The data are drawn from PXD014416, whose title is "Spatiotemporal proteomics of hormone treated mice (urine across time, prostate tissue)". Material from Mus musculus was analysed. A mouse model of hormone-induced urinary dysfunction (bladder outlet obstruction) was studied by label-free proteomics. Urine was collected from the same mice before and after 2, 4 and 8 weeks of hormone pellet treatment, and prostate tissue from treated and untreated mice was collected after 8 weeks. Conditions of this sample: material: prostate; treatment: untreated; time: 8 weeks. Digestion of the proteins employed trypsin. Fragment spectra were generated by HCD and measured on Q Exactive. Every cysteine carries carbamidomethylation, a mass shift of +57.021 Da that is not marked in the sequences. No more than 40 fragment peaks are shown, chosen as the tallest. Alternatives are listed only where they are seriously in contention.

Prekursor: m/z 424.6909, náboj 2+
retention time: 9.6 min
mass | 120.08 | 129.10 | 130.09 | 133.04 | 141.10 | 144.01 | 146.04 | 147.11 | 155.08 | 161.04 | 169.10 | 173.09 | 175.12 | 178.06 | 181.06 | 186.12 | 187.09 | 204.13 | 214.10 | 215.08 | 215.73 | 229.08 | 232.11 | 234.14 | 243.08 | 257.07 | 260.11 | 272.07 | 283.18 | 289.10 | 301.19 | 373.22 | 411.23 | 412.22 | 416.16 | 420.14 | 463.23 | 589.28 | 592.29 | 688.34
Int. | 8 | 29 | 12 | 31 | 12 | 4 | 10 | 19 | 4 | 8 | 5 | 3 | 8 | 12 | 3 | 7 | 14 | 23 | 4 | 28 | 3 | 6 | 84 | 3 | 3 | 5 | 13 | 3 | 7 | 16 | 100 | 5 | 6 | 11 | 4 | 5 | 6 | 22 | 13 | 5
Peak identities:
y1-H2O	129.10
y1-NH3	130.09
a1	133.04
y1	147.11
internal PG	155.08
y2-H2O	186.12
y2	204.13
a2	232.11
b2	260.11
y3-H2O	283.18
internal CQ	289.10
y3	301.19
y4-H2O	411.23
y4-NH3	412.22
b3	420.14
y5	589.28
y6	688.34
Hits:
1) CVCQPGK, 0.99
Theoretical neutral mass: 847.3680 Da
Precursor error: -0.9 ppm
Bonds covered: 6 of 6
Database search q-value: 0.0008
Specificity: one end was not made by the enzyme
Order not shown by the fragments: none